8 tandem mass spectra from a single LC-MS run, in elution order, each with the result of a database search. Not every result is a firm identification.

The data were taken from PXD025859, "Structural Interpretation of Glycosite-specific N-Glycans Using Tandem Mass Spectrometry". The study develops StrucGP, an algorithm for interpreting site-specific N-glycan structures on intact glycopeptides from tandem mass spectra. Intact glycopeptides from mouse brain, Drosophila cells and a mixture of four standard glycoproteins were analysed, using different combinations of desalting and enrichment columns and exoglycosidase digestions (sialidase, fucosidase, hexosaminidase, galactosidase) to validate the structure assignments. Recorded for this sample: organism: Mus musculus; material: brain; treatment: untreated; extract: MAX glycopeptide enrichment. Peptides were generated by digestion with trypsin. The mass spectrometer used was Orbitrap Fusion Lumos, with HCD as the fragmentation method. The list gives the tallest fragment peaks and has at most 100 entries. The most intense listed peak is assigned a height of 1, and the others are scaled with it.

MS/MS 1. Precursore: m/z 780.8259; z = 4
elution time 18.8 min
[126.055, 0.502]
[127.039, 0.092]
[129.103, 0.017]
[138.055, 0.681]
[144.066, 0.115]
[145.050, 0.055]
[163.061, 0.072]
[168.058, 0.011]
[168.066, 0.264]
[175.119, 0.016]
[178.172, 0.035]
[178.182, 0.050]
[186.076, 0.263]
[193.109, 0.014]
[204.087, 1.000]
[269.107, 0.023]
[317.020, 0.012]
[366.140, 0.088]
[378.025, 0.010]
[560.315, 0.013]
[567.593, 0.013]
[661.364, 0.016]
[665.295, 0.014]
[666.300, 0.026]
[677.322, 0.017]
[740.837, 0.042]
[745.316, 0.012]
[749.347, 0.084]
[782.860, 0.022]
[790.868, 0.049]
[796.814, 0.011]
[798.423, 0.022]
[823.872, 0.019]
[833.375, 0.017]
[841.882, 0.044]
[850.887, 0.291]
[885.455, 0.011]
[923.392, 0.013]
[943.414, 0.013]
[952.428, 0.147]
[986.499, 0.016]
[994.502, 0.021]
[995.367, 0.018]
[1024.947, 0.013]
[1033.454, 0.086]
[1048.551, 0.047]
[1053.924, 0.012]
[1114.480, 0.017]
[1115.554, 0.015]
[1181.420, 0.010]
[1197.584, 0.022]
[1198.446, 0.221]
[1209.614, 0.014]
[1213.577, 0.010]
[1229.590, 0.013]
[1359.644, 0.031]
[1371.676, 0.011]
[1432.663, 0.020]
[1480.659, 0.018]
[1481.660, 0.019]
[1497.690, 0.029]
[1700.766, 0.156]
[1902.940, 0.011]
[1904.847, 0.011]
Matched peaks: y1 175.12 | y5 560.32 | y6 661.36 | y7 798.42 | y8 885.46 | y9 986.50 | y10 1115.55 | y11 1229.59 | b2 269.11 | oxonium HexNAc fragment 138.06 | oxonium HexNAc fragment 144.07 | oxonium HexNAc-2H2O 168.07 | oxonium HexNAc-H2O 186.08 | oxonium HexNAc 204.09 | oxonium HexHexNAc 366.14 | Y1³⁺ 567.59 | Y0²⁺ 749.35 | Y1²⁺ 850.89 | Y2²⁺ 952.43 | Y3²⁺ 1033.45 | Y4²⁺ 1114.48 | Y0 1497.69 | Y1 1700.77
Assignment: HMN[+1622.5816]ETSHTQGSLR
Confidence: 90%
Elemental formula: C121H198N26O67S

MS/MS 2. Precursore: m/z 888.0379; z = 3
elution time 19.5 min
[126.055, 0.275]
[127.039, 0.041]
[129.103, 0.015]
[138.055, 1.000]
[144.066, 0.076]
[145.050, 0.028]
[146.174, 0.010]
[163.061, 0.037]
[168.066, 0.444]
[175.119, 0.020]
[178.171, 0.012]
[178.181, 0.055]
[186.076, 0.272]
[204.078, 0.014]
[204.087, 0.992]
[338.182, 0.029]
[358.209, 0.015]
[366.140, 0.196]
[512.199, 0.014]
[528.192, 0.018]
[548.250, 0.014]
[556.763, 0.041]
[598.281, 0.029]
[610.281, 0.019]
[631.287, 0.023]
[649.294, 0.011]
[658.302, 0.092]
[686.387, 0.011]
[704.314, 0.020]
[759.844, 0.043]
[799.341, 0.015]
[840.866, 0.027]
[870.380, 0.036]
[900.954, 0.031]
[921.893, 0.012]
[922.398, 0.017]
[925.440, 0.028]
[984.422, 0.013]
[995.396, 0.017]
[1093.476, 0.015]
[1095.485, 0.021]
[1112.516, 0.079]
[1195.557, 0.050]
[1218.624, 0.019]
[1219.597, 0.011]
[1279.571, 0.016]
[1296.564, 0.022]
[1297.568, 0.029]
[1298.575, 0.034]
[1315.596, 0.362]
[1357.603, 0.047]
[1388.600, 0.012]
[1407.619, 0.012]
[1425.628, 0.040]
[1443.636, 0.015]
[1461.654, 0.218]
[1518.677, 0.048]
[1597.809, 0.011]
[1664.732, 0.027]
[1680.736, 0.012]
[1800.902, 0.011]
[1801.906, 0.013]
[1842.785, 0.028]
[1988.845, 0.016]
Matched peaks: y1 175.12 | y2 338.18 | y6 799.34 | y7 870.38 | y8 984.42 | oxonium HexNAc fragment 138.06 | oxonium HexNAc fragment 144.07 | oxonium HexNAc-2H2O 168.07 | oxonium HexNAc-H2O 186.08 | oxonium HexNAc 204.09 | oxonium HexHexNAc 366.14 | oxonium HexHexNAcFuc 512.20 | oxonium Hex2HexNAc 528.19 | Y0²⁺ 556.76 | Y1²⁺ 658.30 | Y2²⁺ 759.84 | Y3²⁺ 840.87 | Y4²⁺ 921.89 | Y0 1112.52 | Y1 1315.60 | Y1+Fuc 1461.65 | Y2 1518.68 | Y2+Fuc 1664.73 | Y3 1680.74 | Y4 1842.79 | Y4²⁺ 13C 922.40
Assignment: KNASNMEYR carrying about 1550 Da of N-glycan of unsettled composition
Confidence: 90%

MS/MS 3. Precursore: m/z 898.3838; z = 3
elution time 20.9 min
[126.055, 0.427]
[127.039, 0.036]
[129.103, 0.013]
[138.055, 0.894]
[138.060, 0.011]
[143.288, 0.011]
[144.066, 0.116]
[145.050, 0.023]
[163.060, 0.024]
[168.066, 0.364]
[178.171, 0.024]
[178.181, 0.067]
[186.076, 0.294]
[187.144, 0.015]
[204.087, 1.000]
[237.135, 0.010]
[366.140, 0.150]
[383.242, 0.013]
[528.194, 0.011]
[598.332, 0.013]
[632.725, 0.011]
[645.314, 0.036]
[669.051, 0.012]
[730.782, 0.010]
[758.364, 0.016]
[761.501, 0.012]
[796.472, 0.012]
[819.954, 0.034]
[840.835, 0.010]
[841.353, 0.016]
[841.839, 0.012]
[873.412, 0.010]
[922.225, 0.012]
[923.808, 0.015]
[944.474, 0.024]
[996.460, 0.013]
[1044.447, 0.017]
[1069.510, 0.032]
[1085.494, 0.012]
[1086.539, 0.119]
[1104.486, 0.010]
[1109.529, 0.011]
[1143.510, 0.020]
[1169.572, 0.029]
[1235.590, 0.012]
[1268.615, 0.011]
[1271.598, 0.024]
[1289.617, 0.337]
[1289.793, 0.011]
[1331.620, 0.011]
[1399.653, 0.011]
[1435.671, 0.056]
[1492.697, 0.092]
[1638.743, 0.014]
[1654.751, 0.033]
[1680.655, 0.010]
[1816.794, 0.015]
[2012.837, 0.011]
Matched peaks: y3 383.24 | y6 598.33 | y7 758.36 | b8 841.35 | y1-H2O 129.10 | a2 187.14 | oxonium HexNAc fragment 138.06 | oxonium HexNAc fragment 144.07 | oxonium HexNAc-2H2O 168.07 | oxonium HexNAc-H2O 186.08 | oxonium HexNAc 204.09 | oxonium HexHexNAc 366.14 | oxonium Hex2HexNAc 528.19 | Y1²⁺ 645.31 | Y0 1086.54 | Y1 1289.62 | Y1+Fuc 1435.67 | Y2 1492.70 | Y2+Fuc 1638.74 | Y3 1654.75 | Y4 1816.79 | int. HV 237.14
Assignment: TLN[+1606.5867]C[+57.0215]SGAHVK
Confidence: 90%
Elemental formula: C106H177N19O59S
From protein: Disintegrin and metalloproteinase domain-containing protein 22 (Adam22, Q9R1V6)
Protein positions: 630-639

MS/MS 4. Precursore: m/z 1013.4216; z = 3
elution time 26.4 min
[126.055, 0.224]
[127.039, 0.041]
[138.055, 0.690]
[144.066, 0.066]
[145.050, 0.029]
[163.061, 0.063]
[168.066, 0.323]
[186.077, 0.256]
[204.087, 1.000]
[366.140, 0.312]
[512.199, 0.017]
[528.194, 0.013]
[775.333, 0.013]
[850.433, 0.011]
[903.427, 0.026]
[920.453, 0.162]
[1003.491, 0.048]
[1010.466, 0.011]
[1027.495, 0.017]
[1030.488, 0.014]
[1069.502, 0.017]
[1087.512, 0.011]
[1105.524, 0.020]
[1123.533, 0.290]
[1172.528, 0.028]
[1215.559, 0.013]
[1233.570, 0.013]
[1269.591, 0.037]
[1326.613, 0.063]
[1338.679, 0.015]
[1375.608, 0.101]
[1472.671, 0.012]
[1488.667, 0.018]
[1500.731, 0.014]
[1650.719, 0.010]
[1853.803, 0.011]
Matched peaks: none made
Assignment: no confident match

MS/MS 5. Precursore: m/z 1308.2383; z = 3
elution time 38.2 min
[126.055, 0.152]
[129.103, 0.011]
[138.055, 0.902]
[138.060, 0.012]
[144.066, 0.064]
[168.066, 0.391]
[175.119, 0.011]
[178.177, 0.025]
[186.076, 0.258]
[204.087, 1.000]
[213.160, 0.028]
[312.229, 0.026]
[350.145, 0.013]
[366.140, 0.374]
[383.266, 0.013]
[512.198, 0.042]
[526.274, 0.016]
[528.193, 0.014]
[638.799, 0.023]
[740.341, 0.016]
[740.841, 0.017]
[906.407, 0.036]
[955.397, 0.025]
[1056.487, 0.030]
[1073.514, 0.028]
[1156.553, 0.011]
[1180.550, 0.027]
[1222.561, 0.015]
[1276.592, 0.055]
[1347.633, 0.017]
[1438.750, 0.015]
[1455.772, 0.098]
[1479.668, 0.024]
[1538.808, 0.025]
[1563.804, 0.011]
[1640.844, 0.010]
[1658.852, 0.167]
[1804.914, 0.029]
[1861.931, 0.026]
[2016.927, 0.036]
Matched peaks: y10 1073.51 | b2 213.16 | b3 312.23 | b4 383.27 | y1-H2O 129.10 | y10-NH3 1056.49 | oxonium HexNAc fragment 138.06 | oxonium HexNAc fragment 144.07 | oxonium HexNAc-2H2O 168.07 | oxonium HexNAc-H2O 186.08 | oxonium HexNAc 204.09 | oxonium HexHexNAc 366.14 | oxonium HexHexNAcFuc 512.20 | oxonium Hex2HexNAc 528.19 | Y0 1455.77 | Y1 1658.85 | Y1+Fuc 1804.91 | Y2 1861.93
Assignment: VLVAPPSEEANTTK with an N-glycan of about 2467 Da, composition not settled
Confidence: 90%

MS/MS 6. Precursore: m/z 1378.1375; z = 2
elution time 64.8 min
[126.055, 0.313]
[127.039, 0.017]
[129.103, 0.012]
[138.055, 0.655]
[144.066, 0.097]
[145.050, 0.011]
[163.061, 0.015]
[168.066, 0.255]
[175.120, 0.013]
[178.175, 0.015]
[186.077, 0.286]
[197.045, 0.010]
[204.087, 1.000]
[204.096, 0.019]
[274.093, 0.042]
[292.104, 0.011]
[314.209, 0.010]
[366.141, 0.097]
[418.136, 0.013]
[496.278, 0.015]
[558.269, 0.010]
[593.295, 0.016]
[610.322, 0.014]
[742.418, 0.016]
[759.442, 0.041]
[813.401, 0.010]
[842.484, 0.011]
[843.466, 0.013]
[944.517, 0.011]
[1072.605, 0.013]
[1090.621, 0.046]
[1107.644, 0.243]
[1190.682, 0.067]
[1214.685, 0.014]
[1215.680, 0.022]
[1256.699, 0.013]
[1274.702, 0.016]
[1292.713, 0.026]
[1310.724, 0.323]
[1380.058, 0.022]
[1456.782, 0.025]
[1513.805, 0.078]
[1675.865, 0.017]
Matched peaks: y4 496.28 | y5 610.32 | b3 314.21 | b7 759.44 | y1-H2O 129.10 | y5-NH3 593.30 | b7-NH3 742.42 | b8-H2O 842.48 | b8-NH3 843.47 | b9-NH3 944.52 | oxonium HexNAc fragment 138.06 | oxonium HexNAc fragment 144.07 | oxonium HexNAc-2H2O 168.07 | oxonium HexNAc-H2O 186.08 | oxonium HexNAc 204.09 | oxonium HexHexNAc 366.14 | Y0 1107.64 | Y1 1310.72 | Y1+Fuc 1456.78 | Y2 1513.81 | Y3 1675.87
Assignment: VLTLANFTTK plus an N-glycan near 1648 Da; its composition is open
Confidence: 90%

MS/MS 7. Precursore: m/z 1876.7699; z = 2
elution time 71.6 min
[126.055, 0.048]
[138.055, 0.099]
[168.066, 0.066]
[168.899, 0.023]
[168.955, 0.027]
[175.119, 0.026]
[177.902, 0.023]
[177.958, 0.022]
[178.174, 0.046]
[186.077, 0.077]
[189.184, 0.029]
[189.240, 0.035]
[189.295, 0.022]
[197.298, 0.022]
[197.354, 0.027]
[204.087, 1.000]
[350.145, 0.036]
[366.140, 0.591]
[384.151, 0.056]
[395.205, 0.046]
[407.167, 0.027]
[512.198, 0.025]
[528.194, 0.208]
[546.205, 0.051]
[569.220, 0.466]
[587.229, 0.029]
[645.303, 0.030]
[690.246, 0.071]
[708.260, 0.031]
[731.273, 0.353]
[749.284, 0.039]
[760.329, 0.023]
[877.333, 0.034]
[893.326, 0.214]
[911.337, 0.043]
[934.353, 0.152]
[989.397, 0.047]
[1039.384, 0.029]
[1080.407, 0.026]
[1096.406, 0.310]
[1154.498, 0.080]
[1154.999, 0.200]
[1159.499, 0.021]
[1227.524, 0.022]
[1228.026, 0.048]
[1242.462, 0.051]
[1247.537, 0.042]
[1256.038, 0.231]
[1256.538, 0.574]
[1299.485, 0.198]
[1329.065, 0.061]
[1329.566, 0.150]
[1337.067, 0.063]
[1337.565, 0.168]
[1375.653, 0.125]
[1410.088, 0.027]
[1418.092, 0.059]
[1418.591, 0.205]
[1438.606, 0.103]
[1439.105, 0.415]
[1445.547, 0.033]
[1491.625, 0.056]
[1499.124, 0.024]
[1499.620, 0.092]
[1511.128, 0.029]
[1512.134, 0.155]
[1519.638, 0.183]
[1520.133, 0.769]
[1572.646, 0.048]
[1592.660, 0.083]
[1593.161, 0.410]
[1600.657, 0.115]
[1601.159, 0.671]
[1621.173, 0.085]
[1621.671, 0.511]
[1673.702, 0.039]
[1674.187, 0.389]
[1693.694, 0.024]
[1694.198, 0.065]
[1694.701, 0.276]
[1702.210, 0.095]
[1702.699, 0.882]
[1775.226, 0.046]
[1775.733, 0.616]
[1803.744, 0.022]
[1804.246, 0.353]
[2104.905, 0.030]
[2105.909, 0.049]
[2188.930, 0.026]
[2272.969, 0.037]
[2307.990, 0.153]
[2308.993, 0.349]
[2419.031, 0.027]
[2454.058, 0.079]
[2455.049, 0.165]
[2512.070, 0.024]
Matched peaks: y1 175.12 | y3 395.21 | y5 645.30 | y6 760.33 | y8 989.40 | y10 1159.50 | y15-NH3 1673.70 | b15-NH3 1693.69 | oxonium HexNAc fragment 138.06 | oxonium HexNAc-2H2O 168.07 | oxonium HexNAc-H2O 186.08 | oxonium HexNAc 204.09 | oxonium HexHexNAc 366.14 | oxonium HexHexNAcFuc 512.20 | oxonium Hex2HexNAc 528.19 | Y1²⁺ 1154.50 | Y1+Fuc²⁺ 1227.52 | Y2²⁺ 1256.04 | Y2+Fuc²⁺ 1329.07 | Y3²⁺ 1337.07 | Y4²⁺ 1418.09 | Y5²⁺ 1499.12 | Y0 2104.91 | Y1 2307.99 | Y1+Fuc 2454.06 | Y1²⁺ 13C 1155.00 | Y1+Fuc²⁺ 13C 1228.03 | Y2²⁺ 13C 1256.54 | Y2+Fuc²⁺ 13C 1329.57 | Y3²⁺ 13C 1337.57 | Y0 13C 2105.91 | Y1 13C 2308.99 | Y1+Fuc 13C 2455.05
Assignment: LDWLGN[+1647.6132]C[+57.0215]SGLNDDSYGYR
Confidence: 90%
Elemental formula: C154H234N30O76S
From protein: Sodium/potassium-transporting ATPase subunit beta-1 (Atp1b1, P14094)
Protein positions: 153-170

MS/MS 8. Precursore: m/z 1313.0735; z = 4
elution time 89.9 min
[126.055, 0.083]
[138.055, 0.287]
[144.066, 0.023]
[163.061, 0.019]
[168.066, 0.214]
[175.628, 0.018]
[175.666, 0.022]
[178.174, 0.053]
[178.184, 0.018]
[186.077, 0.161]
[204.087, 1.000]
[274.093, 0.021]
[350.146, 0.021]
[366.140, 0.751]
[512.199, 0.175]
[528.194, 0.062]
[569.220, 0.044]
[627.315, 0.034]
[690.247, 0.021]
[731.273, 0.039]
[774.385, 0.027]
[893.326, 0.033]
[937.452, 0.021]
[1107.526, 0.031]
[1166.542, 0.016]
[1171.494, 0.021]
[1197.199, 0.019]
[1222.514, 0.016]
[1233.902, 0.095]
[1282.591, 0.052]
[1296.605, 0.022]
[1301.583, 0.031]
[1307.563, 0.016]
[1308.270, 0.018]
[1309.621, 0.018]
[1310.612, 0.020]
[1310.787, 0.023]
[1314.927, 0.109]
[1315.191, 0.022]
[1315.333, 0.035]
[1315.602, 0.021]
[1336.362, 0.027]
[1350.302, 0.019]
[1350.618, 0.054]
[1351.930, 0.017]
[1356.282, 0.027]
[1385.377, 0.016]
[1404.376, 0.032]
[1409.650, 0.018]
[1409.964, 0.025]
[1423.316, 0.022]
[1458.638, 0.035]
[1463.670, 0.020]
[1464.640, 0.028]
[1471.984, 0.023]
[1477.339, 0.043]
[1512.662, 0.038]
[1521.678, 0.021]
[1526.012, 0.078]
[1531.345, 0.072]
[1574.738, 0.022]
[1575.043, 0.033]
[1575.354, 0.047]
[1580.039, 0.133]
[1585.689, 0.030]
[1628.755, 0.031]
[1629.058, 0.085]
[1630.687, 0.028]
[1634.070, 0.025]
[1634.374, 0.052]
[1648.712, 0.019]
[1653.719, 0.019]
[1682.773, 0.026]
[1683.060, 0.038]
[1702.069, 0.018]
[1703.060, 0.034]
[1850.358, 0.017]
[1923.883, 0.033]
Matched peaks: none made
Assignment: no confident match